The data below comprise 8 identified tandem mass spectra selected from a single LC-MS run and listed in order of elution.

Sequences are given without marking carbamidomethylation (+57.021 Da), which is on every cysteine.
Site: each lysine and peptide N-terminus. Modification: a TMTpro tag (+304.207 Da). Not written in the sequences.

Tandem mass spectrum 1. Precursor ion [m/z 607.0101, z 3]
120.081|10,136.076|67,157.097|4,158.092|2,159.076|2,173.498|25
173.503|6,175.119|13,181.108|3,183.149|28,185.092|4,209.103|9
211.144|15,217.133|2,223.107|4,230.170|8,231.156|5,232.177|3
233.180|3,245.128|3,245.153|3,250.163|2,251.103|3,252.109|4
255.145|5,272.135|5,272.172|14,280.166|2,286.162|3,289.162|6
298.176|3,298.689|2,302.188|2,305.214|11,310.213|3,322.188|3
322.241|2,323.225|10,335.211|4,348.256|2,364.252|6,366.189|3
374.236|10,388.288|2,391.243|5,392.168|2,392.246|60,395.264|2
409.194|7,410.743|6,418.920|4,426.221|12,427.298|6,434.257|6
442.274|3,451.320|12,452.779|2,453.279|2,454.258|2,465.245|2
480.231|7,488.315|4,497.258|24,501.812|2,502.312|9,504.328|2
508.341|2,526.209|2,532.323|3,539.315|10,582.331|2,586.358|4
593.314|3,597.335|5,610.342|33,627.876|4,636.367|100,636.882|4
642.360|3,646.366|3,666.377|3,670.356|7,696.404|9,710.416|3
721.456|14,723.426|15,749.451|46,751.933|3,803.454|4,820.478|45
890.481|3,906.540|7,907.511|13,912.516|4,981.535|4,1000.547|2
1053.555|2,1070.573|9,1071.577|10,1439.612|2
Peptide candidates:
1. SPFIYSPIIAHNR [99%]
Explained intensity: 72%
Organism: Rattus norvegicus
Measured neutral mass: 1818.008 Da
Explained peaks: immonium F (120.08), immonium Y (136.08), internal SP-28 (157.10), y1-17 (158.09), y1 (175.12), internal AH-28 (181.11), internal PI-28 (183.15), internal SP (185.09), internal AH (209.10), internal PI (211.14), internal PF-28 (217.13), internal YS-28 (223.11), internal PF (245.13), internal YS (251.10), internal HN (252.11), y2-17 (272.14), internal SPI-18 (280.17), y2 (289.16), internal SPI (298.18), cleaved tag (305.21), internal IAH (322.19), a1 (364.25), b1 (392.25), internal PIIA (395.26), y3-17 (409.19), y7(2+) (410.74), y3 (426.22), y8(2+) (454.26), y4-17 (480.23), y4 (497.26), internal PIIAH (532.32), y5-17 (593.31), y5 (610.34), b3 (636.37), internal PIIAHN (646.37), a4 (721.46), y6 (723.43), b4 (749.45), y7-17 (803.45), y7 (820.48), y8-17 (890.48), y8 (907.51), b5 (912.52), b6-18 (981.54), y9-17 (1053.56), y9 (1070.57), y9 13C (1071.58)

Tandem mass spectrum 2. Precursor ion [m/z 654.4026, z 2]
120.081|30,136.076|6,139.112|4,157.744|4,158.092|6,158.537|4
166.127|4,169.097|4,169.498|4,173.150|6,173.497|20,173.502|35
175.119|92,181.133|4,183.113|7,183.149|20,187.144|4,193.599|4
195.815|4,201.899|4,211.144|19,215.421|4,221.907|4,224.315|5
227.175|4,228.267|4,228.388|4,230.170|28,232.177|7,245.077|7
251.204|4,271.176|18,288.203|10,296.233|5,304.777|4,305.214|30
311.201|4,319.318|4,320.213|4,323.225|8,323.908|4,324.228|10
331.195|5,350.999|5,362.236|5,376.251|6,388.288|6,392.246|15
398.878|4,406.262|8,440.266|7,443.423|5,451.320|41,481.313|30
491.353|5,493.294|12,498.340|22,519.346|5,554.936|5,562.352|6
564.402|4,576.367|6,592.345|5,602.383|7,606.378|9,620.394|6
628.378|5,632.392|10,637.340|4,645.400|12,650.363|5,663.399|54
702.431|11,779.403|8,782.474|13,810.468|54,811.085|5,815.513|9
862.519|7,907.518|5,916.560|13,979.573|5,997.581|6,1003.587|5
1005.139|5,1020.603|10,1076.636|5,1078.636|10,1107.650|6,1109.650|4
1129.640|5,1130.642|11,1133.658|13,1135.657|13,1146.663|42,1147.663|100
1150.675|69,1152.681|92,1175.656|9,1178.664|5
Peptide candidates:
1. STLGFPLIR [99%]
Explained intensity: 35%
Measured neutral mass: 1306.791 Da
Explained peaks: immonium F (120.08), y1-17 (158.09), y1 (175.12), y2-17 (271.18), y2 (288.20), cleaved tag (305.21), internal PLI (324.23), b1 (392.25), y4-17 (481.31), b2 (493.29), y4 (498.34), b3 (606.38), y5-17 (628.38), b4 (663.40), y6 (702.43), a5 (782.47), b5 (810.47), y7 (815.51), b6 (907.52), y8 (916.56), b7 (1020.60)

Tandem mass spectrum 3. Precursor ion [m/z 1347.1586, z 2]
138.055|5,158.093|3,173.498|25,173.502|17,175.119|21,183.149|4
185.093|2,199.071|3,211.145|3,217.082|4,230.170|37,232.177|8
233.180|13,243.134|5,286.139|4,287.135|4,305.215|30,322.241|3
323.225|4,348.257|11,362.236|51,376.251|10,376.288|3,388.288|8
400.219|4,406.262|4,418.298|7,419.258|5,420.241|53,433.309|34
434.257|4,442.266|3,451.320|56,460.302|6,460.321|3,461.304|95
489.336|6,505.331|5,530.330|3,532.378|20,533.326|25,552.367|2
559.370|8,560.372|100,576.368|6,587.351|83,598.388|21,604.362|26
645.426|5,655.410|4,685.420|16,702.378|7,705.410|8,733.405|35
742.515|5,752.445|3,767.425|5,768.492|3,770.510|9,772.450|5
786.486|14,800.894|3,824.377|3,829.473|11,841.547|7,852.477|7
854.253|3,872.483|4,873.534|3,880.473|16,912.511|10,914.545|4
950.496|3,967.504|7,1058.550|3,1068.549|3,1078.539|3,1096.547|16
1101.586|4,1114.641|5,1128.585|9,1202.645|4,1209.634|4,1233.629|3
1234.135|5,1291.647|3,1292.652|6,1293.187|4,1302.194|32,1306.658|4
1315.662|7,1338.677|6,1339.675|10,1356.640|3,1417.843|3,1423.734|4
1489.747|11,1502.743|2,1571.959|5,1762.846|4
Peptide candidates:
1. DLAEFSELEYSEM(ox)GSSFK [99%]
Explained intensity: 35%
Organism: Rattus norvegicus
Measured neutral mass: 2692.303 Da
Explained peaks: cleaved tag (305.22), b1 (420.24), y1-18 (433.31), y1 (451.32), a2 (505.33), b2 (533.33), a3 (576.37), y2 (598.39), b3 (604.36), y3 (685.42), a4 (705.41), b4 (733.41), y4 (772.45), y5 (829.47), a5 (852.48), b5 (880.47), y6-64 (912.51), b6 (967.50), a7 (1068.55), b7-18 (1078.54), b7 (1096.55), y8-64 (1128.59), b8 (1209.63), y9-64 (1291.65), b9 (1338.68), b9 13C (1339.68)

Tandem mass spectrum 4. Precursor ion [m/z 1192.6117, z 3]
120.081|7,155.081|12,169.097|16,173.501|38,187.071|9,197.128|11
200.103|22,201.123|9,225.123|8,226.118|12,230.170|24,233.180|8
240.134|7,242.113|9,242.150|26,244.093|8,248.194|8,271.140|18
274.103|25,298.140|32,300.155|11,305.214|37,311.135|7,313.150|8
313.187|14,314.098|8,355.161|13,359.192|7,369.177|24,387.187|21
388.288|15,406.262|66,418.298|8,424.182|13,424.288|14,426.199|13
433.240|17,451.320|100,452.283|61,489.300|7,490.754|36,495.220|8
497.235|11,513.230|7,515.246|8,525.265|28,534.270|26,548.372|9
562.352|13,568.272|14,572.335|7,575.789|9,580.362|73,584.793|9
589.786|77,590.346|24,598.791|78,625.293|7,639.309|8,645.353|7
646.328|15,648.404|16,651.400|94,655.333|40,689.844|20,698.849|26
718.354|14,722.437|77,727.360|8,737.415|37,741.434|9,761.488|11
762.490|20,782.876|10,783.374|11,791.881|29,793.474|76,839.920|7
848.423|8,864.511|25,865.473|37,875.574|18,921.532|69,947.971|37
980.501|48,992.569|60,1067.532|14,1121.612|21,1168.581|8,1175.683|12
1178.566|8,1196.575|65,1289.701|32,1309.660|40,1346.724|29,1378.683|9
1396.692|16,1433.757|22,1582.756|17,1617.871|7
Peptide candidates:
1. M(ox)TTFQDSELSGELQAALSGPAEAGAAAAEK [90%]
Explained intensity: 55%
Organism: Rattus norvegicus
Measured neutral mass: 3574.813 Da
Explained peaks: immonium F (120.08), internal AGA (200.10), internal GPA (226.12), internal SGP (242.11), internal QAA (271.14), internal SGE (274.10), internal PAE (298.14), internal GEL (300.16), cleaved tag (305.21), internal SGPA (313.15), internal LQA (313.19), internal GPAE (355.16), internal PAEA (369.18), internal ELSG (387.19), internal PAEAG (426.20), y1 (451.32), b2-64 (489.30), internal PAEAGA (497.24), y2-18 (562.35), y2 (580.36), b3-64 (590.35), y11(2+) (645.35), y3 (651.40), y4 (722.44), b4-64 (737.42), y5 (793.47), y6 (864.51), b5-64 (865.47), y7 (921.53), b6-64 (980.50), y8 (992.57), b7-64 (1067.53), y9 (1121.61), b8-64 (1196.58), y11 (1289.70), b9-64 (1309.66), y12 (1346.72), b10-64 (1396.69), y13 (1433.76), b12-64 (1582.76), y15 (1617.87)

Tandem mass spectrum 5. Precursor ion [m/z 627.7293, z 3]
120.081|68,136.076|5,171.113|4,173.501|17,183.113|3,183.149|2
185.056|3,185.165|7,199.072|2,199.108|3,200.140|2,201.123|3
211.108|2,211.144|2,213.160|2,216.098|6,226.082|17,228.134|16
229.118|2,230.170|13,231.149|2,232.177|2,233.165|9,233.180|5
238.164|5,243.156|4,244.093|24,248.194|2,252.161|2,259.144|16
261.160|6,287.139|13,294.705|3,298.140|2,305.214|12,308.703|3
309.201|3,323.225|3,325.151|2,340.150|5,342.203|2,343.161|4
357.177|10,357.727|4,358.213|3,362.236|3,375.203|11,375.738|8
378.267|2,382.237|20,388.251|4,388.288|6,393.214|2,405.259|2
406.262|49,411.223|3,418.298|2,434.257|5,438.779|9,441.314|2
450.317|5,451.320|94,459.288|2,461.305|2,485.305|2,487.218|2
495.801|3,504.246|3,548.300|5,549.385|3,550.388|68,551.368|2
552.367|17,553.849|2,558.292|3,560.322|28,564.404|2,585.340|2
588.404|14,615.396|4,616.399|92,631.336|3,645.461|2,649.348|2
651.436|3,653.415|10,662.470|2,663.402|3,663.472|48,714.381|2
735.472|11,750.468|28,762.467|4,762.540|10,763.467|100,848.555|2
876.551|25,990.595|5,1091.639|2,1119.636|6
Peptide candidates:
1. TPIFLNEVLVK [99%]
Explained intensity: 70%
Measured neutral mass: 1880.166 Da
Explained peaks: immonium F (120.08), internal PI-28 (183.15), internal VL-28 (185.17), internal LN-28 (200.14), internal EV-28 (201.12), internal EV-18 (211.11), internal PI (211.14), internal VL (213.16), internal NE-28 (216.10), internal NE-18 (226.08), internal LN (228.13), internal EV (229.12), internal IF-28 (233.17), internal NE (244.09), internal IF (261.16), cleaved tag (305.21), internal NEV-18 (325.15), internal EVL (342.20), internal NEV (343.16), internal LNE (357.18), internal PIF (358.21), internal FLN (375.20), a1 (378.27), b1 (406.26), y1 (451.32), b2-18 (485.31), internal FLNE (504.25), y2 (550.39), internal PIFLN (585.34), a3 (588.40), b3 (616.40), y3-18 (645.46), y3 (663.47), internal PIFLNE (714.38), a4 (735.47), y4 (762.54), b4 (763.47), a5 (848.56), b5 (876.55), b6 (990.60), a7 (1091.64), b7 (1119.64)

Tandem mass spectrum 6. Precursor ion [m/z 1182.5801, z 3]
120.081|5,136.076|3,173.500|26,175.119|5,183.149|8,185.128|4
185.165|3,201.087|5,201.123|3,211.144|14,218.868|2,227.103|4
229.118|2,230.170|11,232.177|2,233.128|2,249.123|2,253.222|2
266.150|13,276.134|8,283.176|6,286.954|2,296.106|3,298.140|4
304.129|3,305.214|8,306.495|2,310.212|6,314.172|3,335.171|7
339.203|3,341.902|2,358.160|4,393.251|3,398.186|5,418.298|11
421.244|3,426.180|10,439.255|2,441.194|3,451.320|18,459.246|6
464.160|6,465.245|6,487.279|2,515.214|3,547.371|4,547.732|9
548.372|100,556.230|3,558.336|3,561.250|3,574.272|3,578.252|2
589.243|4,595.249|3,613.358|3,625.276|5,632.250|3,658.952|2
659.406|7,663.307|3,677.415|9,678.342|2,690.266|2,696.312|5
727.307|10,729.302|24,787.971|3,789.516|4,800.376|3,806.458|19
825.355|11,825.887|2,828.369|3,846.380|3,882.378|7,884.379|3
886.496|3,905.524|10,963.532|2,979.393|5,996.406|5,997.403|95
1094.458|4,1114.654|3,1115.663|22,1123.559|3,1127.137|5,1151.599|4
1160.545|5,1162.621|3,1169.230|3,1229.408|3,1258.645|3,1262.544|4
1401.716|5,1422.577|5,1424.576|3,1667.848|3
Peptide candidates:
1. CCAEGDPPACYGTVLAEFQPLVEEPK [99%]
Explained intensity: 62%
Organism: Rattus norvegicus
Measured neutral mass: 3544.718 Da
Explained peaks: immonium F (120.08), immonium Y (136.08), internal PL-28 (183.15), internal LA (185.13), internal AE (201.09), internal TV (201.12), internal PL (211.14), internal EP (227.10), internal VE (229.12), internal PPA (266.15), internal FQ (276.13), cleaved tag (305.21), internal PLV (310.21), internal LAE (314.17), internal QPL (339.20), internal VEE (358.16), internal PPAC (426.18), internal PLVE (439.26), y1 (451.32), b1 (465.25), y2 (548.37), y7(2+) (558.34), internal PPACY (589.24), y8-18(2+) (613.36), b2 (625.28), y3-18 (659.41), y3 (677.42), b3 (696.31), y4 (806.46), b4 (825.36), b5 (882.38), y5 (905.52), b6-18 (979.39), b6 (997.40), b7 (1094.46), y7 (1115.66), b9 (1262.54), b10 (1422.58)

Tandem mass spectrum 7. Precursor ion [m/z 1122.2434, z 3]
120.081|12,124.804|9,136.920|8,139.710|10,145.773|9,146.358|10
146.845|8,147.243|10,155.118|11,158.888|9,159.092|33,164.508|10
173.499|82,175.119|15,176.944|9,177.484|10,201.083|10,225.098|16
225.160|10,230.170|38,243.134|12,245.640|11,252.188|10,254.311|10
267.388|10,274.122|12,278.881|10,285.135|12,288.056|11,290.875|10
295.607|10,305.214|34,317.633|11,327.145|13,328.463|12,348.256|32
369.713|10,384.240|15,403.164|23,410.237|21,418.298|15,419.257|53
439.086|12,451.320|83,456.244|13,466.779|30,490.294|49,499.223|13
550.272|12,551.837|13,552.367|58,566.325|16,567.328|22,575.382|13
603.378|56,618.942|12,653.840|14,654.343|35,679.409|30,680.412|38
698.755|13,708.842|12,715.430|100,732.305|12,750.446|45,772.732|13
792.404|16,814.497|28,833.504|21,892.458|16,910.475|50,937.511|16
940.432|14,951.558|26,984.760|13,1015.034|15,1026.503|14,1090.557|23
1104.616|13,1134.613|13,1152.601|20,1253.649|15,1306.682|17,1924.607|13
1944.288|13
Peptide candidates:
1. NALFCLETAWASISNSQESHVYTK [99%]
Explained intensity: 42%
Measured neutral mass: 3363.708 Da
Explained peaks: immonium F (120.08), immonium W (159.09), cleaved tag (305.21), internal CLE (403.16), b1 (419.26), y1 (451.32), b2 (490.29), y2 (552.37), a3 (575.38), b3 (603.38), y3 (715.43), b4 (750.45), y11(2+) (792.40), y4 (814.50), y13(2+) (892.46), b5 (910.48), y5 (951.56), b7 (1152.60), b8 (1253.65), b9-18 (1306.68)

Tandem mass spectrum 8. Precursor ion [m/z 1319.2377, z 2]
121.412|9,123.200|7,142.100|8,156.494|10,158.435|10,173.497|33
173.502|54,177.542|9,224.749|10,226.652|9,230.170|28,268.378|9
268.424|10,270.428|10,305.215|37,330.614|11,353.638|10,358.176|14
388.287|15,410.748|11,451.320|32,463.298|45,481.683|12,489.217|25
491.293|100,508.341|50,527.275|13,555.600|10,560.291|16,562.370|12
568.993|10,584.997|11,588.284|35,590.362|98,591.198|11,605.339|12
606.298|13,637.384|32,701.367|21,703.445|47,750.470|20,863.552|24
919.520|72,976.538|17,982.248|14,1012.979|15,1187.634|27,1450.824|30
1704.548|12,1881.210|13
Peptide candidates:
1. WVLTDGPNPPYMVLLEGK [99%]
Explained intensity: 64%
Organism: Rattus norvegicus
Measured neutral mass: 2636.461 Da
Explained peaks: cleaved tag (305.22), internal PPY (358.18), y1 (451.32), a1 (463.30), internal PPYM (489.22), b1 (491.29), y2 (508.34), a2 (562.37), internal PPYMV (588.28), b2 (590.36), y3 (637.38), internal PPYMVL (701.37), b3 (703.45), y4 (750.47), y5 (863.55), b5 (919.52), b6 (976.54), b8 (1187.63), y10 (1450.82)

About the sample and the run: Organism(s): Rattus norvegicus. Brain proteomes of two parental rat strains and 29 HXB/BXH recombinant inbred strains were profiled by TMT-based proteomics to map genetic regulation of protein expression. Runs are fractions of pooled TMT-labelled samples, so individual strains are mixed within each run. Recorded for this sample: material: whole brain. Proteolytic enzyme: trypsin. Run on Orbitrap Fusion, fragmented with HCD.